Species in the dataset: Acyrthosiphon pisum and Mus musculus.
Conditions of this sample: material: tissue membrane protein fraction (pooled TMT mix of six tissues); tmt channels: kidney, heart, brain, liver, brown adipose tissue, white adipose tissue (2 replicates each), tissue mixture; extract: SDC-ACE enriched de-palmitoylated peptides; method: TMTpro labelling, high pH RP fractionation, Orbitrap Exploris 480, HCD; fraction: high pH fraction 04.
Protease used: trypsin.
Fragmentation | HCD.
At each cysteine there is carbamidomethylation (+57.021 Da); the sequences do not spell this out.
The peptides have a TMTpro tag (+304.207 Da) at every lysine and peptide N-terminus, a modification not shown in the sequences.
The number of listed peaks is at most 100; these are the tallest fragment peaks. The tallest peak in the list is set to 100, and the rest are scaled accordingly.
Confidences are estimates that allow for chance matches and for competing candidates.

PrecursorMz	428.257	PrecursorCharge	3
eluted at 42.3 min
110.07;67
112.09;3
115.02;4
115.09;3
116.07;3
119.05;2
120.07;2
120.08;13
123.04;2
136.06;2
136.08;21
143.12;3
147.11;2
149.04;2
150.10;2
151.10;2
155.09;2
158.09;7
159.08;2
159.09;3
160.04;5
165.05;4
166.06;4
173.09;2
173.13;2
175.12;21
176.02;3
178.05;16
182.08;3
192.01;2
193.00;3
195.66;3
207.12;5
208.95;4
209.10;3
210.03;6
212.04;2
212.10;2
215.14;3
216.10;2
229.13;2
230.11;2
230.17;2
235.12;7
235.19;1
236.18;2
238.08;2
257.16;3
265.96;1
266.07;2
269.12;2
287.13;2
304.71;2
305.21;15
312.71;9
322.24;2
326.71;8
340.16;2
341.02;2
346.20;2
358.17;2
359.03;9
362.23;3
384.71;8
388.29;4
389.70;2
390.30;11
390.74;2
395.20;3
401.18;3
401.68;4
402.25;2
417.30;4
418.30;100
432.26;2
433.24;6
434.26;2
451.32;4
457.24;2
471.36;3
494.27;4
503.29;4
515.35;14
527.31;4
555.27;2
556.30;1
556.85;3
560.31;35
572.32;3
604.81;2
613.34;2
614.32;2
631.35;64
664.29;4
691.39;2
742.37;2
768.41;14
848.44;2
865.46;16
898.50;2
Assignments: 110.07: immonium H; 112.09: immonium R-NH3; 158.09: y_1-NH3; 159.08: int. GT; 175.12: y_1; 207.12: int. PH-CO; 209.10: int. HA; 212.10: int. TQ-H2O; 230.11: int. TQ; 235.12: int. PH; 257.16: y_2-NH3; 269.12: int. GTQ-H2O; 287.13: int. GTQ; 305.21: whole tag; 326.71: b_3²⁺; 358.17: int. AGTQ; 362.23: b_4²⁺; 384.71: y_7²⁺; 390.30: a_1; 390.74: b_5²⁺; 402.25: y_3; 418.30: b_1; 432.26: b_6-H2O²⁺; 433.24: y_8²⁺; 503.29: y_4; 515.35: b_2; 560.31: y_5; 613.34: y_6-H2O; 614.32: y_6-NH3; 631.35: y_6; 768.41: y_7; 848.44: y_8-NH3; 865.46: y_8
Candidate peptides:
#1 LPHAGTQVR (confidence 99%)
Chemical formula: C50[13C]7H96N16[15N]2O15; Calculated mass: 1281.7478 Da; Bonds covered: 7 of 8; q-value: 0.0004; Precursor neutral mass: 1281.749 Da; Residues the ladder does not order: Q7-V8